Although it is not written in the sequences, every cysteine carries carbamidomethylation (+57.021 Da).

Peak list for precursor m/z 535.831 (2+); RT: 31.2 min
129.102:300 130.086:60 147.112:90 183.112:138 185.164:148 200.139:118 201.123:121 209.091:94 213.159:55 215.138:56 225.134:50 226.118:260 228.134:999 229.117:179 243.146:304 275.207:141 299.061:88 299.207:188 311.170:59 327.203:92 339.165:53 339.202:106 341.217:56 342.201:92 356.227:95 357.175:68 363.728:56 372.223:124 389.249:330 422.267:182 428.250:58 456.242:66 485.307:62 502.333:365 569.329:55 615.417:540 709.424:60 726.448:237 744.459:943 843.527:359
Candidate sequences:
- GGLVEIINKK, 0.99
PTMs: none
Molecular formula: C48H87N13O14
Calculated mass: 1069.6495 Da
Peak labels:
129.102  y1-18
130.086  y1-17
147.112  y1
185.164  LV-28 internal
200.139  a3
201.123  VE-28 internal
213.159  LV internal
228.134  b3
229.117  VE internal
243.146  NK internal
275.207  y2
299.207  a4
327.203  b4
341.217  IIN internal
342.201  LVE internal
356.227  INK internal
363.728  y6-18^2
372.223  y3-17
389.249  y3
422.267  y7^2
428.250  a5
456.242  b5
485.307  y4-17
502.333  y4
569.329  b6
615.417  y5
726.448  y6-18
744.459  y6
843.527  y7

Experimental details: The sample was obtained from Homo sapiens. Proteolytic enzyme: trypsin. Fragmentation was done with HCD.